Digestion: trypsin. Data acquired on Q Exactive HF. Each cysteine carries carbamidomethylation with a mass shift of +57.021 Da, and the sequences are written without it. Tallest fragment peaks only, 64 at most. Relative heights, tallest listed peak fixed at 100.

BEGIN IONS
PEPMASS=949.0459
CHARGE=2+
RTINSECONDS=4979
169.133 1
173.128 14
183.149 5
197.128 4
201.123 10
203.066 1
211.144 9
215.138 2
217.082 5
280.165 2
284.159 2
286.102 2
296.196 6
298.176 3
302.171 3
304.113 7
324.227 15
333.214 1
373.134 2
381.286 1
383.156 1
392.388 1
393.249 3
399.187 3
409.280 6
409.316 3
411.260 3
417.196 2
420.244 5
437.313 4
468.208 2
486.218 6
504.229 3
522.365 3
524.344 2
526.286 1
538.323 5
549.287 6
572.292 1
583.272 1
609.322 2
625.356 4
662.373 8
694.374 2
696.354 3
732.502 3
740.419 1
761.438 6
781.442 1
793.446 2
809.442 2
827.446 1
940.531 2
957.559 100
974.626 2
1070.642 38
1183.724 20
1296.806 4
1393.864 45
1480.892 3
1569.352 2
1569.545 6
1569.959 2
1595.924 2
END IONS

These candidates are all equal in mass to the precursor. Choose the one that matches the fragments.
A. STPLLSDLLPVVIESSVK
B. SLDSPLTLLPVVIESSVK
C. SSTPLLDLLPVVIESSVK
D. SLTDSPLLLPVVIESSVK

D, which is SLTDSPLLLPVVIESSVK.

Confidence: firm, 99%
Fragment ions: 169.13 = internal PV-CO, 173.13 = a2, 183.15 = internal PL-CO, 197.13 = internal PV, 201.12 = b2, 203.07 = internal DS, 211.14 = internal PL, 215.14 = internal LT, 217.08 = internal TD, 280.17 = internal SPL-H2O, 284.16 = b3-H2O, 286.10 = internal TDS-H2O, 296.20 = internal PVV, 298.18 = internal SPL, 302.17 = b3, 304.11 = internal TDS, 324.23 = internal PLL, 333.21 = y3, 399.19 = b4-H2O, 409.28 = internal LPVV, 411.26 = internal SPLL, 417.20 = b4, 420.24 = y4, 437.31 = internal PLLL, 486.22 = b5-H2O, 504.23 = b5, 538.32 = internal PVVIE, 549.29 = y5, 583.27 = b6-H2O, 625.36 = internal PVVIES, 662.37 = y6, 696.35 = b7-H2O, 761.44 = y7, 809.44 = b8-H2O, 827.45 = b8, 940.53 = b9, 957.56 = y9, 1070.64 = y10, 1183.72 = y11, 1296.81 = y12, 1393.86 = y13, 1480.89 = y14, 1595.92 = y15